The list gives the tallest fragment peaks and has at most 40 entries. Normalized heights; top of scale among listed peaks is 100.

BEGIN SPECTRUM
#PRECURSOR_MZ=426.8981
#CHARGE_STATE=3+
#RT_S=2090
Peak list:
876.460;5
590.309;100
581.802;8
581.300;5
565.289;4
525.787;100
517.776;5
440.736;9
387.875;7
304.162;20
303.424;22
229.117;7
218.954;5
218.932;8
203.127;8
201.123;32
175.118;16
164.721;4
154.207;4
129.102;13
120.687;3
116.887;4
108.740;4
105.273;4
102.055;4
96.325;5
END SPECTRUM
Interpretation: VEAVKRYEER, 98%
Modifications: none; Calculated monoisotopic mass: 1277.6728 Da; Mass error: -0.3 ppm; Matched intensity: 74%; Backbone bonds with an ion: 5 of 9; Protein match: 60S ribosomal protein L29 (Dvir\GJ19967, B4LMF9); Residues: 54-63; Observed mass: 1277.672 Da
Peak assignments: 102.055 immonium E | 175.118 y1 | 201.123 a2 | 229.117 b2 | 304.162 y2 | 440.736 y6(2+) | 525.787 y8(2+) | 581.300 y9-H2O(2+) | 581.802 y9-NH3(2+) | 590.309 y9(2+)

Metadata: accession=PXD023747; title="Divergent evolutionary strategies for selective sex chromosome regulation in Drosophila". Source organism: Drosophila virilis. FLAG pull-down; on-bead trypsin digestion, reduction, alkylation, desalting; Ultimate 3000 nanoLC, 15 cm ReproSil C18-AQ column, 50-min acetonitrile gradient; Q Exactive HF, data-dependent top-10 acquisition, label-free. Conditions of this sample: treatment: FLAG-only control pull-down; extract: anti-FLAG affinity purification, on-bead tryptic digest. The protein sample was treated with trypsin for digestion. Instrument = Q Exactive HF; fragmentation = HCD.